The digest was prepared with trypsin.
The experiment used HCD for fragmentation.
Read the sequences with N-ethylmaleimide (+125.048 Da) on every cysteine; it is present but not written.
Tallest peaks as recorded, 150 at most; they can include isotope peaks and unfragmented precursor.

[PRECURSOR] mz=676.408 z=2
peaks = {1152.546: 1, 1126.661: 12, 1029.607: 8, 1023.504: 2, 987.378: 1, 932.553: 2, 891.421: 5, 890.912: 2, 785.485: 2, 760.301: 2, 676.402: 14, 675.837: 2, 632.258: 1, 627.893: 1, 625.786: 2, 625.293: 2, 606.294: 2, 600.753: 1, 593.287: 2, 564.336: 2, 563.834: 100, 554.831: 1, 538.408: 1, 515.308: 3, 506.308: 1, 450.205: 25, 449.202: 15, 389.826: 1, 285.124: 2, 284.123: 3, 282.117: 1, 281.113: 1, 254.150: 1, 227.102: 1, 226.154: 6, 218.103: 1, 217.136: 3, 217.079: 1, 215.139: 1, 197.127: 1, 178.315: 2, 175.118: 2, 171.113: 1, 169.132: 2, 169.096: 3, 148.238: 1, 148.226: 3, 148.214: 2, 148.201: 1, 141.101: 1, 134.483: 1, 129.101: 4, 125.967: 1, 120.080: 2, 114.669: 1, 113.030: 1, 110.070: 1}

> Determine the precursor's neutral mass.
It is 1350.801 Da, since (m/z − 1.00728) × 2 gives that value.

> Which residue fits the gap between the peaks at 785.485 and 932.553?
Observed 147.068, residue mass 147.068, matched to phenylalanine (F).

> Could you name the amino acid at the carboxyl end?
The residue is arginine (R).

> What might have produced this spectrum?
{"PKPPFTVSPLLR": "firm"}

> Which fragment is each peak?
y1 at 175.118, y7 at 785.485, y8 at 932.553, y9 at 1029.607, y9++ at 515.308, y10 at 1126.661, y10++ at 563.834, b2 at 226.154, y9-H2O++ at 506.308, y10-H2O++ at 554.831, parent++ at 676.402, immonium F at 120.080, y10++ iso1 at 564.336